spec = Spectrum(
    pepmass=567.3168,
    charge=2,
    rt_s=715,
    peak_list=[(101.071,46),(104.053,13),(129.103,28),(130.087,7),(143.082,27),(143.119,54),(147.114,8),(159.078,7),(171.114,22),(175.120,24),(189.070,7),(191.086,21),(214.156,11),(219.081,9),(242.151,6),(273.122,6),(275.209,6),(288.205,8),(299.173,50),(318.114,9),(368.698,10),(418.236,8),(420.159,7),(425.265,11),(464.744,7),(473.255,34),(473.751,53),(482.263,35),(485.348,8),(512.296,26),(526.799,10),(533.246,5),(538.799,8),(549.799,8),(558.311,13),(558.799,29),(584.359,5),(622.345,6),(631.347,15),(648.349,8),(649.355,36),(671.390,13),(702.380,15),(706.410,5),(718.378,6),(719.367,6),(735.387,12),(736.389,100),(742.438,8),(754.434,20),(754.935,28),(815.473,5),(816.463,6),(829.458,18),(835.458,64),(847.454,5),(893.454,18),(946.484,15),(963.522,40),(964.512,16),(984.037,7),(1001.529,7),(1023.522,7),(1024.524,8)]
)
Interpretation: GIQVSHSHIR - almost certain
Modifications: none
Molecular formula: C48H80N18O14
Backbone bonds with an ion: 9 of 9
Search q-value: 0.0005
Organism: Acididesulfobacillus acetoxydans
Specificity: one end was not made by the enzyme
Residues the ladder does not order: none
Labelled peaks:
ion	m/z
immonium Q	101.07
a2+	143.12
b2+	171.11
y1+	175.12
int IQ-CO	214.16
int IQ	242.15
y2+	288.21
b3+	299.17
y6++	368.70
y7++	418.24
y3+	425.27
y8-H2O++	473.26
y8-NH3++	473.75
y8++	482.26
y4+	512.30
y9++	538.80
parent-H2O++	558.31
parent-NH3++	558.80
y5-H2O+	631.35
y5+	649.36
y6-H2O+	718.38
y6-NH3+	719.37
y6+	736.39
y7+	835.46
y8-NH3+	946.48
y8+	963.52

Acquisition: The sample is from Acididesulfobacillus acetoxydans. Recorded for this sample: strain: DSM 29876; material: cells; medium: anoxic basal medium with glycerol and yeast extract; time: mid-exponential phase; treatment: sulfate as electron acceptor (20 mM sulfate). The protein sample was treated with trypsin for digestion. Setup: Orbitrap Exploris 480, HCD.